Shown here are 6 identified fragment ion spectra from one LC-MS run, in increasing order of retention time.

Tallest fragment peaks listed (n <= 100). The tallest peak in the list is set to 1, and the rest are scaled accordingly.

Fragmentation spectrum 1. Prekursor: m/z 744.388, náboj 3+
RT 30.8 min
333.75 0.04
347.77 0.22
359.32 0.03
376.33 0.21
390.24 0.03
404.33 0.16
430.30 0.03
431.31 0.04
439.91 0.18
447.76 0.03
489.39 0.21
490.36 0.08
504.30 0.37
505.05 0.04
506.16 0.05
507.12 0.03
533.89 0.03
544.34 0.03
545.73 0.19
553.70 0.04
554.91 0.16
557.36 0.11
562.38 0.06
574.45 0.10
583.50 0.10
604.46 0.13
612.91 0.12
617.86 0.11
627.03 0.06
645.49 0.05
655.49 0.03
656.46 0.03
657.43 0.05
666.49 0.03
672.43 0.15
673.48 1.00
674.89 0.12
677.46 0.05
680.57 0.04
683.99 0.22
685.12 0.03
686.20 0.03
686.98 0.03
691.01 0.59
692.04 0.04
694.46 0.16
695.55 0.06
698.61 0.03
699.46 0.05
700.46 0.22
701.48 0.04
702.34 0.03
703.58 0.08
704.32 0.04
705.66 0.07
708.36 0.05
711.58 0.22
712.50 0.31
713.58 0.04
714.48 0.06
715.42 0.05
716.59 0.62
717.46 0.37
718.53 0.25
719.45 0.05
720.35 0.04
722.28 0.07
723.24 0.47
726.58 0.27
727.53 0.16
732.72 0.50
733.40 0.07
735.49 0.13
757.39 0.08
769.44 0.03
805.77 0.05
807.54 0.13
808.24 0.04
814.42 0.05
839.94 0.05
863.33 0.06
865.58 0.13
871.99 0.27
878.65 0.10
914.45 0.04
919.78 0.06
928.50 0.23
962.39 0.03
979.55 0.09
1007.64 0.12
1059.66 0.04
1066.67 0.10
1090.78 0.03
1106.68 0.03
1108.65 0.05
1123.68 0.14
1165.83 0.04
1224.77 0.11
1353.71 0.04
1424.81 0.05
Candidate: (tmt)-QAQHLAETGSNM(ox)NDLK(tmt) (confidence 98%)
Fragment assignments:
347.77	b4++
359.32	y1-NH3
376.33	y1
404.33	b5++
439.91	b6++
489.39	y2
490.36	y2 isotope
504.30	b7++
554.91	b8++
557.36	b3
562.38	y8++
574.45	b9-H2O++
583.50	b9++
604.46	y3
612.91	y9++
617.86	b10-H2O++
627.03	b10++
674.89	b11-H2O++
683.99	b11++
694.46	b4
695.55	b4 isotope
700.46	y4-H2O
712.50	y11++
757.39	b12++
769.44	y12++
807.54	b5
814.42	b13++
865.58	y5
871.99	b14++
878.65	b6
928.50	b15++ or y15-H2O++
979.55	y6
1007.64	b7
1066.67	y7
1108.65	b8
1123.68	y8
1165.83	b9
1224.77	y9
1353.71	y10
1424.81	y11

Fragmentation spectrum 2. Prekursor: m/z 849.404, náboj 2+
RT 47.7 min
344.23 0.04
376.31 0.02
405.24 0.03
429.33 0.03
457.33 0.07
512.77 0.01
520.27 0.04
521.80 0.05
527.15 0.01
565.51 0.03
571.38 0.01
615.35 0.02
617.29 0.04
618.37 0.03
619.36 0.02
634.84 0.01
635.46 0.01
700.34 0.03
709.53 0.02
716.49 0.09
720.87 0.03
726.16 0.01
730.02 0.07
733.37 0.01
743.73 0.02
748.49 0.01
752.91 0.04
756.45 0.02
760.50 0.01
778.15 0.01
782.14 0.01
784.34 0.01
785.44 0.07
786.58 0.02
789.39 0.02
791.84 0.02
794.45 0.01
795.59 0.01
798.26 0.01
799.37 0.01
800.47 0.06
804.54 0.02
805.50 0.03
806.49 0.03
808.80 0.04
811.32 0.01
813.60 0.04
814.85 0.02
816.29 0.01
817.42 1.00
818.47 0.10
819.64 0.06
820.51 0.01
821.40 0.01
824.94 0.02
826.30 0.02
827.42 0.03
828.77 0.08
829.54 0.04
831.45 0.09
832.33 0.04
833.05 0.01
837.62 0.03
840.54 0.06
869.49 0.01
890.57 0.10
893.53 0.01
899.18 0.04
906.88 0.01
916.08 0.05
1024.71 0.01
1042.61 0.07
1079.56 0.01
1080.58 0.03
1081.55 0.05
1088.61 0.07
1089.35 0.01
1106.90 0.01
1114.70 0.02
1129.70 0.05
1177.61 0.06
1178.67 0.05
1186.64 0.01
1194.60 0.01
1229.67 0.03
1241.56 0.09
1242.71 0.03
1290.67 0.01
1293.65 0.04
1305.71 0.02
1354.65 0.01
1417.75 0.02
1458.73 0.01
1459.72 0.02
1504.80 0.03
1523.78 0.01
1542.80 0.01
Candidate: (tmt)-NIPQM(ox)SFDDTER (confidence 90%)
Fragment assignments:
344.23	b1
405.24	y3
429.33	a2
457.33	b2
520.27	y4
617.29	y5-H2O
840.54	prec-H2O++
1241.56	y10
1242.71	y10 isotope
1293.65	b9

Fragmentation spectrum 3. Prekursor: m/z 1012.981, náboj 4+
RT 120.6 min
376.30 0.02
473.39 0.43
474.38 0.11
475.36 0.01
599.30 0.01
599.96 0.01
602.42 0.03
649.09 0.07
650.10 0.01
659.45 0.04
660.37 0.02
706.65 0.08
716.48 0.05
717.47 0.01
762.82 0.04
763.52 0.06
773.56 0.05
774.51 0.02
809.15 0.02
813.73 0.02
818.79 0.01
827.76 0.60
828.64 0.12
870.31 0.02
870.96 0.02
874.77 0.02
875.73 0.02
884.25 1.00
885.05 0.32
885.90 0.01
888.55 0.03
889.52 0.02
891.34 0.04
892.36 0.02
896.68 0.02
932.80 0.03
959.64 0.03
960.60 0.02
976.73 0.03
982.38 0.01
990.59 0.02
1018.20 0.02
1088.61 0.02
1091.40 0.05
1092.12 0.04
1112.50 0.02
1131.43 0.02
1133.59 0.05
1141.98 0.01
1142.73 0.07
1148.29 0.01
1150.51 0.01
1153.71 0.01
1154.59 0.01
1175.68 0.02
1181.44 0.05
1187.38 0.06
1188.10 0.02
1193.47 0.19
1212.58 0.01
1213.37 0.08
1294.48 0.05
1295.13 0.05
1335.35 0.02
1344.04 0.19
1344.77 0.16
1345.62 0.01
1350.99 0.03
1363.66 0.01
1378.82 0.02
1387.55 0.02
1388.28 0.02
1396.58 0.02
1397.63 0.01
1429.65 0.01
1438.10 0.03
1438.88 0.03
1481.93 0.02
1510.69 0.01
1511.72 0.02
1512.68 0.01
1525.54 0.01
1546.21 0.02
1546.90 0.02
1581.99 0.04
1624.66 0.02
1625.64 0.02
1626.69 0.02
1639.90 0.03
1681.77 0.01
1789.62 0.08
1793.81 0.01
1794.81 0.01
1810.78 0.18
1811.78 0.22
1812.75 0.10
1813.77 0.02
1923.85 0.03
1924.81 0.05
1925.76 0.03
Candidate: (tmt)-QEVESHEEVDLELPSTENEYVSTSEADGGGEPK(tmt) (confidence 99%)
Fragment assignments:
473.39	y2
474.38	y2 isotope
602.42	y3
649.09	b9++
659.45	y4
660.37	y4 isotope
706.65	b10++
716.48	y5
717.47	y5 isotope
762.82	b11++
773.56	y6
813.73	y14++
827.76	b12++
884.25	b13++
888.55	y7
889.52	y7 isotope
932.80	b14++
959.64	y8
960.60	y8 isotope
1091.40	b17++
1175.68	y10
1294.48	b20++
1344.04	b21++

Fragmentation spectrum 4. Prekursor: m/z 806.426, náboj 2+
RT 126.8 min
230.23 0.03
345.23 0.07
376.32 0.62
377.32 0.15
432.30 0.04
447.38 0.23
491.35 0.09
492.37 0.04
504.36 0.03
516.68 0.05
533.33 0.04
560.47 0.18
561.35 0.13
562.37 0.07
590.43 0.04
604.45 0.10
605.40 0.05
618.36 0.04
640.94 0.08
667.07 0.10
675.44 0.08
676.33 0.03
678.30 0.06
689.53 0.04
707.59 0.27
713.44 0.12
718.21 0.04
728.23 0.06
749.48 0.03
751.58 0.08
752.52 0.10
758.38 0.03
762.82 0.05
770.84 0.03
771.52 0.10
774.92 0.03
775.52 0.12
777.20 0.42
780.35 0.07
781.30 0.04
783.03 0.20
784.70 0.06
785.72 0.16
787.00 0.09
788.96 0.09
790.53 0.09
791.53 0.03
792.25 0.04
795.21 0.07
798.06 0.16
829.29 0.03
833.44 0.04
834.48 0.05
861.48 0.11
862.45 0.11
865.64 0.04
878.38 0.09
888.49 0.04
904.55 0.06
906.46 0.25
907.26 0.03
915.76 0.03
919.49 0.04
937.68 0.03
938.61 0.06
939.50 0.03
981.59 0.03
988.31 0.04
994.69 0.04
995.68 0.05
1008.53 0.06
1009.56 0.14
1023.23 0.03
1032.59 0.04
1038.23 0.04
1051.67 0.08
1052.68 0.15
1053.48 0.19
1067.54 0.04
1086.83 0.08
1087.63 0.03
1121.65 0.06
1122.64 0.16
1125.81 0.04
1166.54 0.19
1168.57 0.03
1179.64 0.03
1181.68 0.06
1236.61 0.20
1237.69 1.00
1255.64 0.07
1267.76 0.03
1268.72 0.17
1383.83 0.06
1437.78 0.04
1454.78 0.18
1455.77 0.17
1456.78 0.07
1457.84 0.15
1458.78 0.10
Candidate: (tmt)-DSEGGWFIDK(tmt) (confidence 99%)
Fragment assignments:
345.23	b1
376.32	y1
377.32	y1 isotope
432.30	b2
491.35	y2
492.37	y2 isotope
533.33	a3
590.43	a4
604.45	y3
605.40	y3 isotope
618.36	b4
675.44	b5
676.33	b5 isotope
751.58	y4
833.44	a6
861.48	b6
919.49	y5-H2O
937.68	y5
994.69	y6
1008.53	b7
1051.67	y7
1121.65	b8
1236.61	b9
1267.76	y9

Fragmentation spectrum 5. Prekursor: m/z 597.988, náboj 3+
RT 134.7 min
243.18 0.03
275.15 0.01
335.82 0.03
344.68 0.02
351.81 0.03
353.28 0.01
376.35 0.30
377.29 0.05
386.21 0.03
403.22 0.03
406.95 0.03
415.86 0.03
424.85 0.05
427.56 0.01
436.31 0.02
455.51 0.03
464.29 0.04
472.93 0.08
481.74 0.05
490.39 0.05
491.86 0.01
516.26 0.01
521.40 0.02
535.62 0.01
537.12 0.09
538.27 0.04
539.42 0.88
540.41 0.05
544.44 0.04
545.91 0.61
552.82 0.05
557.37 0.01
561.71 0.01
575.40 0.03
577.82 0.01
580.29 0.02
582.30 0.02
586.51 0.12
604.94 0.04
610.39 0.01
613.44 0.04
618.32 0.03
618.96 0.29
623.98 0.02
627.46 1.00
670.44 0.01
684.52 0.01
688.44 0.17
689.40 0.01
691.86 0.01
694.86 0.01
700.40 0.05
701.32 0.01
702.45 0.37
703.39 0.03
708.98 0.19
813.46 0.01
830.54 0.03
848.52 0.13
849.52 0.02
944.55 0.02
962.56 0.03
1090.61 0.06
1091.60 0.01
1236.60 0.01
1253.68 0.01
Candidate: (tmt)-FPTLC(cam)NQYYK(tmt) (confidence 99%)
Fragment assignments:
351.81	y3++
376.35	y1
377.29	b1
424.85	b5++
472.93	y5++ or b6-H2O++
481.74	b6++
521.40	y2-H2O
537.12	b7-H2O++
539.42	y2
540.41	y2 isotope
545.91	b7++
552.82	y6++
575.40	b3
618.32	b8-H2O++
627.46	b8++
688.44	b4
689.40	b4 isotope
702.45	y3
703.39	y3 isotope
848.52	b5
849.52	b5 isotope
962.56	b6
1090.61	b7
1091.60	b7 isotope
1253.68	b8

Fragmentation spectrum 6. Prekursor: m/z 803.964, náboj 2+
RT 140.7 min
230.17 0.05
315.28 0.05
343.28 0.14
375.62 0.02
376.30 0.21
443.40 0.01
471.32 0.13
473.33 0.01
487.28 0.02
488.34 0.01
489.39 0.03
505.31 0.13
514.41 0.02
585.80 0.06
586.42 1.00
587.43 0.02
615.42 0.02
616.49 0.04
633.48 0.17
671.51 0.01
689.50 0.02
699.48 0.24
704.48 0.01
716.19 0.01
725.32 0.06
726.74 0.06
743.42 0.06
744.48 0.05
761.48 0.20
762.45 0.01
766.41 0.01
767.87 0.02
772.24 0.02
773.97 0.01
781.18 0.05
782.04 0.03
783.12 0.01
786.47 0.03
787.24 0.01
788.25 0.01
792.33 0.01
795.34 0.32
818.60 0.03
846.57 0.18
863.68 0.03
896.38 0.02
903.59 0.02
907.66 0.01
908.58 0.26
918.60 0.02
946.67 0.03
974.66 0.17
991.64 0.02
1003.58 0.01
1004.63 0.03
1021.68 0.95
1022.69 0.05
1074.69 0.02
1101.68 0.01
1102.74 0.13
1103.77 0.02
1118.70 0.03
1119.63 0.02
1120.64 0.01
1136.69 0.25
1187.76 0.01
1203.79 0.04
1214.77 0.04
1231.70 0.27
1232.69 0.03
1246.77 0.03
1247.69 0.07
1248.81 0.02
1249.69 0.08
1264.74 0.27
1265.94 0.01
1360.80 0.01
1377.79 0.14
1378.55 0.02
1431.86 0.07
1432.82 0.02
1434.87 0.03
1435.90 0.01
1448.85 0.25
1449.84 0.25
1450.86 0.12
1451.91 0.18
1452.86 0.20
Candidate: (tmt)-LQDLFQQEK(tmt) (confidence 99%)
Fragment assignments:
315.28	a1
343.28	b1
376.30	y1
471.32	b2
505.31	y2
586.42	b3
587.43	b3 isotope
615.42	y3-H2O
616.49	y3-NH3
633.48	y3
699.48	b4
743.42	y4-H2O
761.48	y4
762.45	y4 isotope
795.34	prec-H2O++
818.60	a5
846.57	b5
908.58	y5
946.67	a6
974.66	b6
1004.63	y6-NH3
1021.68	y6
1022.69	y6 isotope
1074.69	a7
1102.74	b7
1103.77	b7 isotope
1118.70	y7-H2O
1136.69	y7
1203.79	a8
1214.77	b8-NH3
1231.70	b8
1232.69	b8 isotope
1246.77	y8-H2O
1247.69	y8-NH3
1248.81	y8-NH3 isotope
1264.74	y8

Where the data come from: The specimen is from Homo sapiens. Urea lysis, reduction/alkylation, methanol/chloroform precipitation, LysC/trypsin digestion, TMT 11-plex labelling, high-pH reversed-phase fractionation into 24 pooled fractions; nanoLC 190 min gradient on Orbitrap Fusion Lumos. Conditions of this sample: run type: fraction series; strain: Jurkat; material: cells; health: T-cell acute lymphoblastic leukemia cell line; time: 4 hours; tmt channels: vehicle (DMSO) x3, ALV1 1 µM, ALV2 1 µM; fraction: 21. The protein sample was treated with trypsin for digestion. MS/MS on Orbitrap Fusion Lumos, fragmentation by CID. MS2 resolution: low (0.5 m/z tolerance).